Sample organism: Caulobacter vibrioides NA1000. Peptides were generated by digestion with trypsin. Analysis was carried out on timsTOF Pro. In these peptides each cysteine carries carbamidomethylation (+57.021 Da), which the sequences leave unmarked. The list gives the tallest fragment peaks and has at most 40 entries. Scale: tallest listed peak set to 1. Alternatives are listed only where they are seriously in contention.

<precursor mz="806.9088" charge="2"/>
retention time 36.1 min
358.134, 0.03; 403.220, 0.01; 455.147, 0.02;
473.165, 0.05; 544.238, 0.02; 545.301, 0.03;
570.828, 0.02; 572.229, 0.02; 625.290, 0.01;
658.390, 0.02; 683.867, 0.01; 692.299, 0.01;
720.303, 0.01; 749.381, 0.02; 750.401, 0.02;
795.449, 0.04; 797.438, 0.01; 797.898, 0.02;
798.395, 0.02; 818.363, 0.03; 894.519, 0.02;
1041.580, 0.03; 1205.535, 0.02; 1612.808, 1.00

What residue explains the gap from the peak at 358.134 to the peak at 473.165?
The gap amounts to 115.031; the matching residue is aspartate (D) at residue mass 115.027.

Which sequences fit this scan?
DGGQDVFVHIAAVER
How sure: very strong

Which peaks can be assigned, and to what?
545.301 (y5+), 658.390 (y6+), 795.449 (y7+), 894.519 (y8+), 1041.580 (y9+), 570.828 (y10++), 749.381 (y14++), 358.134 (b4+), 473.165 (b5+), 572.229 (b6+), 818.363 (b8+), 683.867 (y12-NH3++), 455.147 (b5-H2O+), 544.238 (a6+), 797.898 (prec-H2O++), 798.395 (prec-NH3++), 1612.808 (prec+)

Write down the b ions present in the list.
b4, b5, b6 and b8.

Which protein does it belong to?
Cold shock protein (cspC, D9HP82), residues 22 to 36.